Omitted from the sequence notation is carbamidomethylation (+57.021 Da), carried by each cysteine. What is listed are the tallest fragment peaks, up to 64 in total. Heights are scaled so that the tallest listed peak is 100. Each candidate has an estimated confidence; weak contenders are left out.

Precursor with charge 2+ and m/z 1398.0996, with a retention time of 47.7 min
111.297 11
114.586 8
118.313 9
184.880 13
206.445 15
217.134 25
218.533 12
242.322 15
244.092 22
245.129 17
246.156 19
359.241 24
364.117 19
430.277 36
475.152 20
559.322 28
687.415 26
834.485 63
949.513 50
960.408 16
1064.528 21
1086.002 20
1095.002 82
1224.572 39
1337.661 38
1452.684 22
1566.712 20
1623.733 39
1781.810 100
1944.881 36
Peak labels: 246.156 [y_2 +AR], 359.241 [y_3 +L], 430.277 [y_4 +A], 559.322 [y_5 +E], 687.415 [y_6 +K], 834.485 [y_7 +F], 949.513 [y_8 +D], 1064.528 [y_9 +D], 1224.572 [y_10 +C], 1337.661 [y_11 +I], 1452.684 [y_12 +D], 1566.712 [y_13 +N], 1623.733 [y_14 +G], 1781.810 [y_16 +GT], 1944.881 [y_17 +Y], 1095.002 [y_19++ +PF], 244.092 [b_2 +NE], 1086.002 [y_19-H2O++], 475.152 [b_4-NH3], 217.134 [int. PF-CO], 245.129 [int. PF], 364.117 [int. TM(ox)D]
First choice: NETM(ox)DPFYGTGNDICDDFKEALAR
Estimated confidence: near certain
Also possible: nothing close
Formula: C118H175N31O44S2
Calculated mass: 2794.1851 Da
Error: -0.1 ppm
Matched intensity: 88%
Order taken from the database: N1-E2, T3-D5, P6-F7, G9-T10, A23-R24

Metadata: The sample was obtained from Prevotella intermedia ATCC 25611 = DSM 20706. The sample: strain: ATCC 25611; medium: brain-heart infusion and tryptic soy broth with hemin, vitamin K and cysteine; time: 24 h growth. Digestion was done with trypsin. The instrument used was Orbitrap Fusion Lumos.